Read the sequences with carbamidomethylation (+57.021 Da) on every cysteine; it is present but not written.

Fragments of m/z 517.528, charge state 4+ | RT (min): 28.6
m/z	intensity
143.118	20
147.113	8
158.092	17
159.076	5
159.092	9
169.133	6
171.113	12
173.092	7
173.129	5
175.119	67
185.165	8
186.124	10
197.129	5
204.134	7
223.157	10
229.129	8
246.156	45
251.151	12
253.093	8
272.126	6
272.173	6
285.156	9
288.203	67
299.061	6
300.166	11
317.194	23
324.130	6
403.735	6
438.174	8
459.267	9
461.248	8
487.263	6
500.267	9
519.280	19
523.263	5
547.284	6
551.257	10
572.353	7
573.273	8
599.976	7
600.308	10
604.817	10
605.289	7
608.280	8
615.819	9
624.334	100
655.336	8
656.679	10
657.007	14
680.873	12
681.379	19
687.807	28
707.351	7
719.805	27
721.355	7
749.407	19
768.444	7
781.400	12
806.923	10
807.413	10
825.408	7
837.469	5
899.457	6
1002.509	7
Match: VGINADHLPVNRPHATEAR
Reliability: confident, 99%
Mods: none; Elemental formula: C88H143N31O27; Explained intensity: 47%; Backbone bonds with an ion: 10 of 18; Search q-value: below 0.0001; Observed mass: 2066.083 Da
Assignments:
624.334 y11^2
175.119 y1
246.156 y2
681.379 y12^2 13C
749.407 y13^2
158.092 y1-17
657.007 y18^3 13C
680.873 y12^2
781.400 y7
600.308 y16^3 13C
656.679 y18^3
806.923 y14^2
615.819 y11-17^2
285.156 int. GIN
500.267 b10-17^2
229.129 y2-17
438.174 int. NADH
599.976 y16^3
707.351 b7
547.284 y5
899.457 y16^2
324.130 int. ADH

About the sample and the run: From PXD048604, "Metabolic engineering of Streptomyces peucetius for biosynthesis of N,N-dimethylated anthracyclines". The specimen is from Streptomyces peucetius subsp. caesius. Digestion was done with trypsin. Acquisition details: instrument Q Exactive HF, fragmentation HCD.